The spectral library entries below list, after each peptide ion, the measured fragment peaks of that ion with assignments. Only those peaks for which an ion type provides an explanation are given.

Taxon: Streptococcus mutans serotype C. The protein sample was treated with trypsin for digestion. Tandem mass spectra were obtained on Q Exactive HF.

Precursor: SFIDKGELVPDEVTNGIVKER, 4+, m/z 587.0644
173.129=0.103 <internal-VT-CO>
175.118=0.375 <y1>
183.113=0.040 <internal-VT-H2O>
185.091=0.170 <internal-PD-CO>
185.165=0.183 <internal-LV-CO>
201.123=0.197 <internal-VT>
207.112=0.647 <a2>
213.087=0.368 <internal-PD>
213.160=0.099 <internal-LV>
217.082=0.071 <internal-DE-CO>
229.118=0.074 <internal-ID>
235.108=0.276 <b2>
244.130=0.096 <internal-DK>
245.075=0.189 <internal-DE>
300.156=0.088 <internal-GEL>
304.162=0.086 <y2>
342.130=0.621 <internal-PDE>
344.144=0.067 <internal-DEV>
428.250=0.105 <internal-KGEL>
432.255=0.321 <y3>
441.196=0.201 <internal-VPDE>
452.906=0.331 <y12+++>
458.763=0.171 <y8++>
508.297=0.093 <y9++>
531.324=0.557 <y4>
563.817=0.105 <y10-H2O++>
572.818=0.215 <y10++>
573.307=0.197 <b5-H2O>
630.332=0.383 <y11++>
644.410=0.084 <y5>
648.333=0.039 <b6>
670.347=0.118 <y12-NH3++>
678.858=0.695 <y12++>
701.436=0.335 <y6>
777.376=0.429 <b7>
815.474=0.462 <y7>
862.464=0.086 <a8>
872.457=0.075 <b8-H2O>
890.460=0.608 <b8>
899.496=0.180 <y8-NH3>
916.518=1.000 <y8>
989.519=0.135 <b9>
1015.589=0.293 <y9>
1259.656=0.162 <y11>
ID confidence: 99%

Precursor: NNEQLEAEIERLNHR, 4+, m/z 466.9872
173.092=0.088 <internal-EA-CO>
175.119=0.737 <y1>
201.086=0.093 <internal-EA>
212.067=0.069 <b2-NH3>
229.092=0.364 <b2>
312.179=0.312 <y2>
341.108=0.112 <b3-NH3>
348.205=0.080 <y5++>
358.138=0.295 <b3>
404.215=0.080 <y6-NH3++>
412.728=0.209 <y6++>
426.215=0.074 <y3>
469.168=0.087 <b4-NH3>
469.269=0.552 <y7++>
486.195=0.125 <b4>
524.788=0.237 <y8-H2O++>
533.791=0.473 <y8++>
539.300=0.097 <y4>
569.309=1.000 <y9++>
599.276=0.090 <b5>
624.822=0.238 <y10-H2O++>
625.329=0.248 <y10-H2O++ iso1>
633.832=0.426 <y10++>
678.377=0.073 <y5-NH3>
690.372=0.065 <y11++>
807.420=0.080 <y6-NH3>
ID confidence: 99%